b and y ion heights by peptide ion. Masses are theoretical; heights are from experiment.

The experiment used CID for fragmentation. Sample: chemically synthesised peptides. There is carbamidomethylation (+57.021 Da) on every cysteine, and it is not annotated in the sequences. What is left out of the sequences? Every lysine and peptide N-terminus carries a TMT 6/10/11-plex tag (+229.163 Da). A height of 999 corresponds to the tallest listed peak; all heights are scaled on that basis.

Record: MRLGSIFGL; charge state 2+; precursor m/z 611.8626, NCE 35
189.123 50 y2
336.192 120 y3
344.212 40 b4^2
361.211 40 b1
387.728 170 b5^2
431.761 40 y8^2
444.270 310 b6^2
517.312 799 b2
517.805 380 b7^2
536.308 30 y5
546.315 999 b8^2
593.329 110 y6
630.396 20 b3
687.417 30 b4
706.413 20 y7
774.449 70 b5
862.515 90 y8
887.533 380 b6
1034.602 130 b7
1091.623 80 b8

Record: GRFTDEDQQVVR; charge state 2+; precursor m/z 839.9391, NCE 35
373.256 10 y3
437.225 10 y7^2
443.293 50 b2
501.314 20 y4
525.756 90 b7^2
590.361 30 b3
629.373 999 y5
653.815 140 b9^2
691.409 20 b4
696.847 10 y11^2
703.349 150 b10^2
744.400 170 y6
752.883 110 b11^2
806.436 939 b5
873.442 789 y7
935.478 80 b6
988.469 40 y8
1050.505 909 b7
1089.517 40 y9
1178.564 30 b8
1236.585 90 y10
1306.623 30 b9
1405.691 30 b10
1504.759 110 b11

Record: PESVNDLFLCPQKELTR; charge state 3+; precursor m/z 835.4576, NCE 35
389.251 70 y3
438.279 10 y5^2
456.266 160 b2
518.293 40 y4
543.298 90 b3
550.835 200 y7^2
630.850 170 y8^2
642.366 110 b4
687.392 150 y9^2
756.409 60 b5
760.926 110 y10^2
817.469 999 y11^2
871.436 739 b6
875.551 60 y5
932.003 60 y13^2
981.538 80 y14^2
984.520 270 b7
994.040 50 b13^2
1003.610 20 y6
1025.054 300 y15^2
1058.561 220 b14^2
1089.575 30 y16^2
1100.662 360 y7
1115.103 50 b15^2
1131.588 200 b8
1165.627 310 b16^2
1244.672 130 b9
1260.693 170 y8
1373.777 90 y9
1404.703 60 b10
1520.846 30 y10
1629.814 10 b12
1633.930 20 y11

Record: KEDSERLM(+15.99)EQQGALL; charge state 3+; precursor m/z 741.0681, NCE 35
245.186 35 y2
416.252 228 b3^2
524.290 35 b5^2
602.340 35 b6^2
629.362 53 y6
732.400 18 b8^2
796.921 70 b9^2
831.498 35 b3
860.951 123 b10^2
924.980 140 b11^2
953.491 140 b12^2
989.009 999 b13^2
1045.551 193 b14^2
1390.699 35 y12